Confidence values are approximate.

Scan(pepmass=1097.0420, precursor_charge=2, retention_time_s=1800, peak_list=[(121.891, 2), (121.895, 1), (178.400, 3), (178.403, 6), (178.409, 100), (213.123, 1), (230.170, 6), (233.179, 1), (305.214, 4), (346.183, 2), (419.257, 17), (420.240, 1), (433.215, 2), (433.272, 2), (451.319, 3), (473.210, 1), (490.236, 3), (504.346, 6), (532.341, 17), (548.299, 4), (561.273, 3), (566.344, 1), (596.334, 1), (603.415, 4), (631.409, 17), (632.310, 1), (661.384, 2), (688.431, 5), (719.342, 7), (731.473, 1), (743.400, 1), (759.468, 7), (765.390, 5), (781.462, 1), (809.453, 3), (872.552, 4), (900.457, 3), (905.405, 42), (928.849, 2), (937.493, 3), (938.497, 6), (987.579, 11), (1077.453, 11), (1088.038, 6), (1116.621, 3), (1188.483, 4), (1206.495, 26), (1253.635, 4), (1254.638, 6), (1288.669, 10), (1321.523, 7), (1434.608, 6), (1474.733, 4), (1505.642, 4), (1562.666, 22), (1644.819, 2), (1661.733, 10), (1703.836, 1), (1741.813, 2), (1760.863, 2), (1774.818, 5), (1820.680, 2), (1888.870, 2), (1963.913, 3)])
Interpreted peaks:
y4+	346.183
y5+ +S	433.215
y6+ +G	490.236
y7+ +A	561.273
y8+ +A	632.310
y9+ +S	719.342
y11+ +GE	905.405
y13+ +GD	1077.453
y14+ +E	1206.495
y15+ +D	1321.523
y16+ +L	1434.608
y17+ +A	1505.642
y18+ +G	1562.666
y19+ +V	1661.733
y20+ +L	1774.818
b1+ +[TMTpro]-N	419.257
b2+ +L	532.341
b3+ +V	631.409
b4+ +G	688.431
b5+ +A	759.468
b6+ +L	872.552
b7+ +D	987.579
b8+ +E	1116.621
b10+ +GD	1288.669
b12+ +GE	1474.733
b15+ +SAA	1703.836
b16+ +G	1760.863
y6-NH3+	473.210
y14-H2O+	1188.483
a2+	504.346
a3+	603.415
a5+	731.473
precursor-H2O++	1088.038
whole tag	305.214
Hits:
- [TMTpro]-NLVGALDEGDGESAAGSGGGR, probability 99%
Explained intensity: 60% | From protein: Ankyrin repeat domain-containing protein SOWAHC (SOWAHC, Q53LP3) | Organism: Homo sapiens | Observed mass: 2192.069 Da

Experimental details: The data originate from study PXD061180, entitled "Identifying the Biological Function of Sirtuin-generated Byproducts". In terms of species, the sample is from Homo sapiens. The study asks whether O-acetyl-ADP-ribose, a byproduct of sirtuin deacetylation, and related metabolites bind proteins. HCT116 cell lysates were treated with water or each metabolite, heated over a temperature gradient, and the soluble proteome was quantified in one TMTpro multiplex using a proteome integral solubility (PISA) assay. The runs are basic reversed-phase fractions of that single multiplex. Sample details: strain: HCT116; material: cell lysate; extract: soluble fraction after 48-58 °C heat gradient; multiplexed treatments: water control, O-acetyl-ADP-ribose, ADP-ribose, nicotinamide, NAD, AMP (1 mM each). Digest: trypsin. Instrument = Orbitrap Fusion Lumos; fragmentation = HCD.